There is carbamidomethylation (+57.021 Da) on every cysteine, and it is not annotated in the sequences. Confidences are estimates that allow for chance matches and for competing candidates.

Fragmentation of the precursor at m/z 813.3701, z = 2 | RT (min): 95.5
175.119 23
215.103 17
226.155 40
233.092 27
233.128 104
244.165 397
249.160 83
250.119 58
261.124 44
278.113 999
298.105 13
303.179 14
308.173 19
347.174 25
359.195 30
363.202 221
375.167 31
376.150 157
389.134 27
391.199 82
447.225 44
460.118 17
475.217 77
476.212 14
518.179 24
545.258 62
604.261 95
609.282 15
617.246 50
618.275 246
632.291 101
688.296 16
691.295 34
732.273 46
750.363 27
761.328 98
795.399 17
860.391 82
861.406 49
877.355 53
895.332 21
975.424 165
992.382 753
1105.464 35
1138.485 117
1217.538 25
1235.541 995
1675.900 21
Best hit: GGYIPYDVESGEDPK - very high, 99%
Modified residues: none
Molecular formula: C72H104N16O27
Precursor mass error: -0.0 ppm
Protein: NADP-dependent oxidoreductase domain-containing protein (aq_323, O66660)
Protein positions: 79-93
Observed mass: 1624.726 Da
Interpreted peaks: 215.103 internal DV, 226.155 y2-H2O, 233.128 internal PY-CO, 244.165 y2, 250.119 a3, 261.124 internal PY, 278.113 b3, 359.195 y3, 363.202 a4, 376.150 internal PYD, 391.199 b4, 475.217 internal PYDV, 545.258 y5, 604.261 internal PYDVE, 618.275 y11^2, 632.291 y6, 691.295 internal PYDVES, 761.328 y7, 860.391 y8, 975.424 y9, 1138.485 b11, 1217.538 y11-H2O, 1235.541 y11

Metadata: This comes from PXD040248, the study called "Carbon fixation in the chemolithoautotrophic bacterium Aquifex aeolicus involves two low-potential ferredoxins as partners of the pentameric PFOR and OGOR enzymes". The sample comes from Aquifex aeolicus. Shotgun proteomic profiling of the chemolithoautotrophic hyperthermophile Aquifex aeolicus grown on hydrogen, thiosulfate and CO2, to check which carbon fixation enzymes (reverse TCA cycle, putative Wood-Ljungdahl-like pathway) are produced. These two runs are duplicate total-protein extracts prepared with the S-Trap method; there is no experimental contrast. Recorded for this sample: strain: VF5; material: cells; medium: SME mineral medium with thiosulfate under H2/CO2; time: late exponential phase; extract: total protein extract (5% SDS), S-Trap digestion. The peptides result from digestion with trypsin. Mass spectrometer Q Exactive, fragmentation HCD.